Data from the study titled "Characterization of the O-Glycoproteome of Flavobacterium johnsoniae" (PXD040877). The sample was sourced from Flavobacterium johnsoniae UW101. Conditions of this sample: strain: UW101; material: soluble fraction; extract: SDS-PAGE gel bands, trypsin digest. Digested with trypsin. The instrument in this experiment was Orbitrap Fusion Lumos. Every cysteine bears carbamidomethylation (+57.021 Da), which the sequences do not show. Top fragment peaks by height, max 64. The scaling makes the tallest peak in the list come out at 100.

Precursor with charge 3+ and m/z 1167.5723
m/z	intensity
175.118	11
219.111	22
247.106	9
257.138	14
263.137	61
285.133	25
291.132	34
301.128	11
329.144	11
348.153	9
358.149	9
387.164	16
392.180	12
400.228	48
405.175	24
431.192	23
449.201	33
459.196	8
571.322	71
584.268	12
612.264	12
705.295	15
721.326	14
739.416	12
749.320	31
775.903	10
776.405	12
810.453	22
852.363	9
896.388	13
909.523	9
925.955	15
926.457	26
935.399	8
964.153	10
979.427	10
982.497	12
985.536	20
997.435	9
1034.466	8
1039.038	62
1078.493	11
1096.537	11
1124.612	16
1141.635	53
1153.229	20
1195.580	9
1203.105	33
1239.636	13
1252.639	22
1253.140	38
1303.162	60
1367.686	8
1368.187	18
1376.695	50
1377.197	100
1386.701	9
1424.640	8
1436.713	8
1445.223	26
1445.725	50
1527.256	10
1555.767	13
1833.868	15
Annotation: 175.118 = y1 +R, 400.228 = y4 +PAG, 1141.635 = y11, 571.322 = y11^2, 775.903 = y14^2 +FFD, 925.955 = y18^2, 982.497 = y19^2 +L, 1039.038 = y20^2 +L, 1203.105 = y23^2 +VND, 1252.639 = y24^2 +V, 1303.162 = y25^2 +T, 1376.695 = y26^2 +F, 1445.223 = y27^2 +H, 291.132 = b2 +(+26.02)-TY, 392.180 = b3 +T, 449.201 = b4 +G, 612.264 = b5 +Y, 749.320 = b6 +H, 896.388 = b7 +F, 997.435 = b8 +T, 1195.580 = b10 +VV, 1424.640 = b12 +ND, 739.416 = y7-NH3, 810.453 = y8-NH3, 909.523 = y9-NH3, 1124.612 = y11-NH3, 1239.636 = y12-NH3, 1386.701 = y13-NH3, 1833.868 = y18-NH3, 1367.686 = y26-H2O^2, 1368.187 = y26-NH3^2, 1436.713 = y27-NH3^2, 431.192 = b4-H2O, 979.427 = b8-H2O, 1078.493 = b9-H2O, 263.137 = a2, 584.268 = a5, 721.326 = a6, 257.138 = int. HF-CO, 285.133 = int. HF, 301.128 = int. YH, 329.144 = int. VND, 358.149 = int. GYH, 459.196 = int. TGYH, 776.405 = y14^2 13C, 926.457 = y18^2 13C, 1253.140 = y24^2 13C, 1377.197 = y26^2 13C, 1445.725 = y27^2 13C
Candidate: (+26.02)-TYTGYHFTVVNDLLGGGEFFDNTVASLRPAGR (high)
Precursor mass error: -6.0 ppm; Share of listed intensity explained: 85%; Backbone bonds with an ion: 16 of 31; Organism: Flavobacterium johnsoniae; Residues the ladder does not order: T1-Y2, N11-D12, G15-E18, F19-D21, N22-R28, P29-G31